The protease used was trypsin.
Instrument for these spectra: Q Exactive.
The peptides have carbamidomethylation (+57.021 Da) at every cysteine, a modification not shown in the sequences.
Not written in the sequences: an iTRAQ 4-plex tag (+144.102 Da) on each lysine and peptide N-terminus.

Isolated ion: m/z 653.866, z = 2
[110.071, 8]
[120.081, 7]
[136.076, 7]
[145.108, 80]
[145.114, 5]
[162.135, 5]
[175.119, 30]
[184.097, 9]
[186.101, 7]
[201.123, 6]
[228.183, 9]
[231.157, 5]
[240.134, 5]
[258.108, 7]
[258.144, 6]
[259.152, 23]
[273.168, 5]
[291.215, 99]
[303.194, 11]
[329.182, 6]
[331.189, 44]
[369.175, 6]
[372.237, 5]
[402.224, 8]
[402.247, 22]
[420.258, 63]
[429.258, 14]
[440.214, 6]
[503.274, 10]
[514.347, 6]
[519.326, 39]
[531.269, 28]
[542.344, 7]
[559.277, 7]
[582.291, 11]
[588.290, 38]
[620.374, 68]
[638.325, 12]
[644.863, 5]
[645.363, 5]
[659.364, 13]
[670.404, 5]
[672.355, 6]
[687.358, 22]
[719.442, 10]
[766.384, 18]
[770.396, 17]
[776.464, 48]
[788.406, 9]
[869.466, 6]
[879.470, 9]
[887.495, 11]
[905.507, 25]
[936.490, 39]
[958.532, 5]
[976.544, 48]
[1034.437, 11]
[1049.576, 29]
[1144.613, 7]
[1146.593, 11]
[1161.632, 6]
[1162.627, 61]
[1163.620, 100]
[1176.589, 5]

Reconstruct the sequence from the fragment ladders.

The neutral mass is 1305.717 Da for the 2+ precursor at m/z 653.866.

y series, C-terminal end first, starting from the mass of water plus a proton (19.018):
y1 291.215: +272.197 = K(+144.10)
y2 420.258: +129.043 = E
y3 519.326: +99.068 = V
y4 620.374: +101.048 = T
y5 719.442: +99.068 = V
y6 776.464: +57.022 = G
y7 905.507: +129.043 = E
y8 976.544: +71.037 = A
Final y -> MH+: 330.18 = W with the terminal +144.10

b ions read from the N-terminal end; the starting point is a proton (1.007):
b1 331.189: +330.182 = W with the terminal +144.10
b2 402.224: +71.035 = A
b3 531.269: +129.045 = E
b4 588.290: +57.021 = G
b5 687.358: +99.068 = V
b6 788.406: +101.048 = T
Delta (MH+ - H2O - last b): 500.31 = a gap that this step does not resolve

The peptide that matches is WAEGVTVEK, with a calculated mass of 1305.717 Da.

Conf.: 0.99
Peaks accounted for:
y1	291.22
y2	420.26
y3	519.33
y4	620.37
y5	719.44
y6	776.46
y7	905.51
y8	976.54
b1	331.19
b2	402.22
b3	531.27
b4	588.29
b5	687.36
b6	788.41
y2-H2O	402.25
y7-H2O	887.50
y8-H2O	958.53
b6-H2O	770.40
b7-H2O	869.47
a1	303.19
a3	503.27
a5	659.36
parent-H2O²⁺	644.86
internal VT	201.12
internal GVT-H2O	240.13
internal AEG	258.11
internal GVT	258.14
tag ion	145.11
parent-H2O²⁺ isotope	645.36